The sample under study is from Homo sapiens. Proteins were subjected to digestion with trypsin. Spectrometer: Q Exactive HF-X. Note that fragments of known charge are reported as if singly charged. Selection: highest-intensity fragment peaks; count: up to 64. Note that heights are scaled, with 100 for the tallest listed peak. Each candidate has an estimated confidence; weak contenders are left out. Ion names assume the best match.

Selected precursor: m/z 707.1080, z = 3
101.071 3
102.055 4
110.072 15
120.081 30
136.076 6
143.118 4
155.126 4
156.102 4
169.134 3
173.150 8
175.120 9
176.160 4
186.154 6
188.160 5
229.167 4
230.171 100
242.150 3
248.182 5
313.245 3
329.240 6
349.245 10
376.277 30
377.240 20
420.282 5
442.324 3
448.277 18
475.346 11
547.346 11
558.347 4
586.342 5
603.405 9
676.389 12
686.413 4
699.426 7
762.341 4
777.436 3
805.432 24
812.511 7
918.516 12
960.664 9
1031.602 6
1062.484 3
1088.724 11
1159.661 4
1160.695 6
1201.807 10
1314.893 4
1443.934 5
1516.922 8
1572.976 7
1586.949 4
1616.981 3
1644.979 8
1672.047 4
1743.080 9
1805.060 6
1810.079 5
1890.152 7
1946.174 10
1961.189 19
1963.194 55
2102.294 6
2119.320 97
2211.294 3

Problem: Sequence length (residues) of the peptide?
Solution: Length: 12 residues.

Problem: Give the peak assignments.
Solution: 376.28 (y1), 475.35 (y2), 603.41 (y3), 960.66 (y4), 1088.72 (y5), 1201.81 (y6), 1314.89 (y7), 1443.93 (y8), 1572.98 (y9), 1672.05 (y10), 1743.08 (y11), 377.24 (b1), 448.28 (b2), 547.35 (b3), 676.39 (b4), 805.43 (b5), 918.52 (b6), 1031.60 (b7), 1159.66 (b8), 1516.92 (b9), 1644.98 (b10), 349.25 (a1), 420.28 (a2), 777.44 (a5), 1616.98 (a10), 2119.32 (prec), 101.07 (immonium Q), 102.06 (immonium E), 120.08 (immonium F), 230.17 (tag ion)

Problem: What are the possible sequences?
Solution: [+229.1629]-FAVEEIIQK[+229.1629]QVK[+229.1629] [99%]

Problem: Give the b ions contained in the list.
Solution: b1, b2, b3, b4, b5, b6, b7, b8, b9 and b10.

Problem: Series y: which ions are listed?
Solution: y1, y2, y3, y4, y5, y6, y7, y8, y9, y10 and y11.

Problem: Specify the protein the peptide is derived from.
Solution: Latexin (LXN, Q9BS40), residues 56 to 67.